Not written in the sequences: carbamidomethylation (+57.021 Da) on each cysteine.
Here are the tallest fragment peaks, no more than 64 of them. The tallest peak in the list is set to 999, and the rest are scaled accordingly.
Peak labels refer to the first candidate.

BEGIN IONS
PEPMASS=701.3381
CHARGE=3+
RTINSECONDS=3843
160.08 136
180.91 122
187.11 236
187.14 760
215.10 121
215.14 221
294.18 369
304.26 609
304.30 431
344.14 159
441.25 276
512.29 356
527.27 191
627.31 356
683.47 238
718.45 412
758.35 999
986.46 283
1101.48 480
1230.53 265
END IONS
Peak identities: 294.18 y2; 441.25 y3; 512.29 y4; 627.31 y5; 758.35 y6; 986.46 y8; 1101.48 y9; 1230.53 y10; 215.14 b2; 527.27 b6-H2O; 187.14 a2; 187.11 SV internal; 215.10 DV internal; 344.14 DVE internal
Candidate: TLSSVGIDVEDDIMDAFFK (confidence 99%)
Mods: none
Molecular formula: C93H144N20O33S
Monoisotopic mass: 2100.9925 Da
Matched intensity: 72%
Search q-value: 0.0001
Protein match: Ribosomal protein RPP2 (TGGT1_309810, A0A125YFT3)
Taxon: Toxoplasma gondii
Order not fixed by the main ion series: T1-L2, S3-V9, D12-I13, F18-K19

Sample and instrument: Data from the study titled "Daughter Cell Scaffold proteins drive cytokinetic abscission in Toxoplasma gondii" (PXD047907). This sample is of Toxoplasma gondii GT1 origin. Experimental condition: material: tachyzoites. Proteolysis: trypsin. Data acquired on Q Exactive.